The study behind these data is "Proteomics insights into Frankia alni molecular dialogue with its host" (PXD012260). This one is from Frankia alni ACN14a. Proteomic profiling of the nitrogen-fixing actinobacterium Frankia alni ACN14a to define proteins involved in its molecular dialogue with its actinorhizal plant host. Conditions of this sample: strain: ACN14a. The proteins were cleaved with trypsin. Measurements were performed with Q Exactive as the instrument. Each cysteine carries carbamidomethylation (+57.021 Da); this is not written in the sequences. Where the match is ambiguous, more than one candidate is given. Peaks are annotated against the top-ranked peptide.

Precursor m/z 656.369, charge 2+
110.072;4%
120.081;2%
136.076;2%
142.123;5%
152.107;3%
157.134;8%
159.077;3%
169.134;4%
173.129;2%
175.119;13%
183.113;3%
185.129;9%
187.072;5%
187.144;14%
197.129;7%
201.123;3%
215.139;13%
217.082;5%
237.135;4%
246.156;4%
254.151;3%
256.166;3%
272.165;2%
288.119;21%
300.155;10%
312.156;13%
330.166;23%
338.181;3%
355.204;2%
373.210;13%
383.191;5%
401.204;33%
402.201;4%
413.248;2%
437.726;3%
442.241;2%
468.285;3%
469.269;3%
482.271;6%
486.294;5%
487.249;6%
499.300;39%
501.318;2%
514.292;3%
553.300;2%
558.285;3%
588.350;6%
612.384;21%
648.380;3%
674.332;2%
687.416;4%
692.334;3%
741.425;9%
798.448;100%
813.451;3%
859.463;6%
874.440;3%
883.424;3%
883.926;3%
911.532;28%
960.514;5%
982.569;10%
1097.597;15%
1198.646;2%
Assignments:
175.119	y1
246.156	y2
499.300	y5
612.384	y6
741.425	y7
798.448	y8
911.532	y9
982.569	y10
1097.597	y11
1198.646	y12
215.139	b2
330.166	b3
401.204	b4
514.292	b5
482.271	y5-17
197.129	b2-18
312.156	b3-18
383.191	b4-18
553.300	b6-18
187.144	a2
373.210	a4
486.294	a5
157.134	internal-AI-28
159.077	internal-DA-28
185.129	internal-AI
187.072	internal-DA
217.082	internal-TD
254.151	internal-PGV
288.119	internal-TDA
300.155	internal-DAI
Sequence: LTDAIGEIPGVAR (prob. 0.99)
Molecular formula: C57H98N16O19
Theoretical neutral mass: 1310.7194 Da
Bonds covered: 10 of 12
Protein match: L-alanine:N-amidino-3-keto-scyllo-inosamine aminotransferase (FRAAL4640, Q0RGV4)
Residues: 267-279
Taxon: Frankia alni
Observed mass: 1310.723 Da
Probably mixed in: VHTPAGEVTLTGDVSAVVGR [z=3] - b2 237.135, b3 338.181, y5 501.318, y6 588.350, y7 687.416, b7 692.334, y9 859.463, y10 960.514